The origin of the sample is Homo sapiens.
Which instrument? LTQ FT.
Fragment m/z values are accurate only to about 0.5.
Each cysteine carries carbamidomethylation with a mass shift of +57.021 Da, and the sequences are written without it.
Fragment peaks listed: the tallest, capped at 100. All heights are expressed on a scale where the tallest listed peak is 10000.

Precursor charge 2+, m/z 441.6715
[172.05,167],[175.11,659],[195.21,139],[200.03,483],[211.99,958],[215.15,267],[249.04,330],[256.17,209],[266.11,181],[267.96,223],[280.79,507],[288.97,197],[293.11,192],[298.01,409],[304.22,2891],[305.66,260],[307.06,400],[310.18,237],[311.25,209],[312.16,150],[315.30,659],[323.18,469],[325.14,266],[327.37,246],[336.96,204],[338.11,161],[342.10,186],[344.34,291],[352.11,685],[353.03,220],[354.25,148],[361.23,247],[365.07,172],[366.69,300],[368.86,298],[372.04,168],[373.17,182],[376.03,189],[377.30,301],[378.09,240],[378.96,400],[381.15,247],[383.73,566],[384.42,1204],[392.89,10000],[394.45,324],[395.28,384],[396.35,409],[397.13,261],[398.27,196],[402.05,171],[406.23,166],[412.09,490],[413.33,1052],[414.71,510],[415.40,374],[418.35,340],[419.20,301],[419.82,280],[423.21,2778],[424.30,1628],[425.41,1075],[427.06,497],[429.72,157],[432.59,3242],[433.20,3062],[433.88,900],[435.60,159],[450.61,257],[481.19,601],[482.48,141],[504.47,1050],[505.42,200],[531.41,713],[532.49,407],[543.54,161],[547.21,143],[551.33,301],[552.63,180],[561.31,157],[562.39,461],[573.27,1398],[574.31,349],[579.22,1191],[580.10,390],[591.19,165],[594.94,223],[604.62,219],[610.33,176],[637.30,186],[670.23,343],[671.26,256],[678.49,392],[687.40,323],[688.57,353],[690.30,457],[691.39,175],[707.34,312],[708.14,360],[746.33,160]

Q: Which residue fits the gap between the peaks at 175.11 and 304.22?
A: Gap 129.11: glutamate (E), residue mass 129.04.

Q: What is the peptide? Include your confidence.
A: NPS[Phospho]SP[Oxidation]ER
Est. probability: 90%
Other possibilities: none found

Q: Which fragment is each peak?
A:
p-98^2: 392.89
p-18^2: 432.59
y2: 304.22
y5-98: 573.27
b5: 579.22
b2: 211.99
y1: 175.11
b5-98: 481.19
b6-18: 690.30
b5 iso1: 580.10
y5-98 iso1: 574.31
b6-18 iso1: 691.39

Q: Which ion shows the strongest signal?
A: m/z 392.89 is identified as p-98^2, representing the whole peptide after loss of phosphoric acid.

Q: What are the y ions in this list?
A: y1 and y2.

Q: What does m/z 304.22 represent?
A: Peak m/z 304.22 -> y2: the last 2 residues (ER), charge 1+.

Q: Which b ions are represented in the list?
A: b2 and b5.